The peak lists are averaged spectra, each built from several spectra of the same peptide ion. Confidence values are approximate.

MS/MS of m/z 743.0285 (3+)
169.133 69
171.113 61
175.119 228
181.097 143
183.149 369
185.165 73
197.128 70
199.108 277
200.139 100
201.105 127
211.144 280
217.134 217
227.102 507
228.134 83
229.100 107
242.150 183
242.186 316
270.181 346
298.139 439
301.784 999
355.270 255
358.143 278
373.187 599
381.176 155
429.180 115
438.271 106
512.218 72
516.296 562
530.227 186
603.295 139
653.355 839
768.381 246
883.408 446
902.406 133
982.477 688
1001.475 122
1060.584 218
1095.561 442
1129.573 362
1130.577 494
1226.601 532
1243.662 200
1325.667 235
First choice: MPEATPFQVMIVDDHPLMR (0.99)
PTMs: none | Elemental formula: C98H155N25O28S3 | Calculated monoisotopic mass: 2226.0636 Da | Organism: Escherichia coli | Order not shown by the fragments: M1-P2, P6-Q8, P16-M18
Annotation:
- 171.113: TP-CO internal
- 175.119: y1
- 181.097: TP-H2O internal
- 183.149: PL-CO internal
- 199.108: TP internal
- 200.139: QV-CO internal
- 201.105: a2
- 211.144: PL internal
- 227.102: PE internal
- 228.134: QV internal
- 229.100: b2
- 298.139: PEA internal
- 358.143: b3
- 373.187: PFQ internal
- 429.180: b4
- 512.218: b5-H2O
- 516.296: y4
- 530.227: b5
- 603.295: PFQVM internal
- 653.355: y5
- 768.381: y6
- 883.408: y7
- 902.406: b8
- 982.477: y8
- 1001.475: b9
- 1095.561: y9
- 1226.601: y10
- 1325.667: y11

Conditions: Sample source (organism): Escherichia coli. The peptide ions were fragmented by HCD.